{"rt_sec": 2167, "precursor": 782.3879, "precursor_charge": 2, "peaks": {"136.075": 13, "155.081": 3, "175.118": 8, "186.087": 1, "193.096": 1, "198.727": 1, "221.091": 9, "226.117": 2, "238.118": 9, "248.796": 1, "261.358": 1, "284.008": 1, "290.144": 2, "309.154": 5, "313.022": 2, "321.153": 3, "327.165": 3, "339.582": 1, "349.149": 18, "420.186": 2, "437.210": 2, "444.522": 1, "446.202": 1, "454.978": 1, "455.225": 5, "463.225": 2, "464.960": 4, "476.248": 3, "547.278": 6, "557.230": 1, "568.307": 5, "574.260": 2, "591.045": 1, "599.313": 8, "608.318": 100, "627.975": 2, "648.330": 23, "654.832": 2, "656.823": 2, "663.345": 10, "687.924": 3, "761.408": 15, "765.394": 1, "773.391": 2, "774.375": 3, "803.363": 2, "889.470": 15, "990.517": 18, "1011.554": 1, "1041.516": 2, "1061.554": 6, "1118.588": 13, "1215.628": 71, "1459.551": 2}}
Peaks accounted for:
| m/z | ion |
|---|---|
| 136.075 | immonium Y |
| 155.081 | int PG |
| 175.118 | y1 |
| 186.087 | int GQ |
| 193.096 | a2 |
| 221.091 | b2 |
| 226.117 | int QP |
| 290.144 | y2 |
| 321.153 | a3 |
| 327.165 | int PGAT |
| 349.149 | b3 |
| 446.202 | b4 |
| 455.225 | int PGATQ |
| 476.248 | y4 |
| 547.278 | y5 |
| 557.230 | b6-NH3 |
| 568.307 | int PGATQI |
| 574.260 | b6 |
| 599.313 | y12-H2O++ |
| 608.318 | y12++ |
| 648.330 | y6 |
| 663.345 | y13-H2O++ |
| 761.408 | y7 |
| 773.391 | precursor-H2O++ |
| 803.363 | b8 |
| 889.470 | y8 |
| 990.517 | y9 |
| 1061.554 | y10 |
| 1215.628 | y12 |
Leading candidate: YGQPGATQITASVDR (confidence 99%)
Modified residues: none
Theoretical neutral mass: 1562.7689 Da
Error: -4.9 ppm
Share of listed intensity explained: 85%
Backbone bonds with an ion: 12 of 14
Protein: Tetraspanin-11 (TSPAN11, A1L157)
Taxon: Homo sapiens
Observed mass: 1562.761 Da
Order not fixed by the main ion series: Y1-G2, S12-V13

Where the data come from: Species: Homo sapiens. The fragments were produced by HCD.